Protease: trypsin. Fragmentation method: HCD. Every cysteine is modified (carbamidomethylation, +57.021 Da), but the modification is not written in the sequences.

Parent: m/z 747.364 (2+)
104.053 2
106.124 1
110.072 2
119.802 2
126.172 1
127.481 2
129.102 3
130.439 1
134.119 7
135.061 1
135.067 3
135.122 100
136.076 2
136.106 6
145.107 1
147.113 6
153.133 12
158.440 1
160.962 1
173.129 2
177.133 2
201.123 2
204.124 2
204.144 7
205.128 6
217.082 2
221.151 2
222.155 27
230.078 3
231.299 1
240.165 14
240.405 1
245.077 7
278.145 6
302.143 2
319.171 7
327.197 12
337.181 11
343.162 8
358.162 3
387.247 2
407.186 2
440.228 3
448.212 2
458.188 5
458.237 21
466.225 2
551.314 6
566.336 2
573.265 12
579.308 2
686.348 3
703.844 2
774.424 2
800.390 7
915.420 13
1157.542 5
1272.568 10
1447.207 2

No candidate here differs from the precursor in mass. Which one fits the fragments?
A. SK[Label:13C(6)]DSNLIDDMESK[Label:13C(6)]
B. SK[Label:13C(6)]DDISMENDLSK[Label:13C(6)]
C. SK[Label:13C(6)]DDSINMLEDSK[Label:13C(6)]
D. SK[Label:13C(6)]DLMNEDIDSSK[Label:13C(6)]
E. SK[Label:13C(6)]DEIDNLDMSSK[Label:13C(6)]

Result: E, SK[Label:13C(6)]DEIDNLDMSSK[Label:13C(6)]. Matched b and y ion counts: 8 for A, 7 for B, 7 for C, 8 for D and 15 for E.

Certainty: 0.99
Ion assignments: 153.133: y1; 240.165: y2; 327.197: y3; 458.237: y4; 573.265: y5; 686.348: y6; 800.390: y7; 915.420: y8; 1157.542: y10; 1272.568: y11; 703.844: y12++; 222.155: b2; 337.181: b3; 466.225: b4; 579.308: b5; 135.122: y1-H2O; 136.106: y1-NH3; 440.228: y4-H2O; 204.144: b2-H2O; 205.128: b2-NH3; 319.171: b3-H2O; 448.212: b4-H2O; 551.314: a5; 217.082: int(DE-CO); 230.078: int(DN); 245.077: int(DE); 343.162: int(IDN); 358.162: int(DEI); 458.188: int(DNLD); 104.053: imm. M